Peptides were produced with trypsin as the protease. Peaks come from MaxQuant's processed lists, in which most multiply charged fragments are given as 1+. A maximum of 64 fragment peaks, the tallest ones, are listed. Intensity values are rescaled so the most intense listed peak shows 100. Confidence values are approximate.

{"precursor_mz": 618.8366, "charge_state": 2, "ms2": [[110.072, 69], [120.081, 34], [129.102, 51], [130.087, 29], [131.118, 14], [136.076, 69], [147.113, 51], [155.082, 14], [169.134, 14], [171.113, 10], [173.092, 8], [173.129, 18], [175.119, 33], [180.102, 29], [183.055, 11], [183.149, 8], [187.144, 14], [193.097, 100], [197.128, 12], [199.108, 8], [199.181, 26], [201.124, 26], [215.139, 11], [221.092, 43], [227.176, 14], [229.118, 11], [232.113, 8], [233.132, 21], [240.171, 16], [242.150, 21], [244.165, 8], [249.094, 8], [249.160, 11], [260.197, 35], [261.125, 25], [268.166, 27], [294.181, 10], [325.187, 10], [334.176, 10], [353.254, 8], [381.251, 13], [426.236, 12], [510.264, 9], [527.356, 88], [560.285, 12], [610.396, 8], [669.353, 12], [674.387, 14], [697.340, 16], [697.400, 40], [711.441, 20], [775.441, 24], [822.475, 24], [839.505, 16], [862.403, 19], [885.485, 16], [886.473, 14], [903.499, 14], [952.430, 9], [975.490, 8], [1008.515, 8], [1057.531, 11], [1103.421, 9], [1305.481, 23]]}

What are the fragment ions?
147.113: y1
260.197: y2
527.356: y5
674.387: y6
775.441: y7
903.499: y8
221.092: b2
334.176: b3
129.102: y1-H2O
130.087: y1-NH3
610.396: y6-CH4SO
711.441: y7-CH4SO
885.485: y8-H2O
886.473: y8-NH3
193.097: a2
268.166: internal-PGI
381.251: internal-PGIL
136.076: imm(Y)

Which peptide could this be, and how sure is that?
  GYIQTM[Oxidation]PGILK, 0.99

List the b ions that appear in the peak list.
b2 and b3.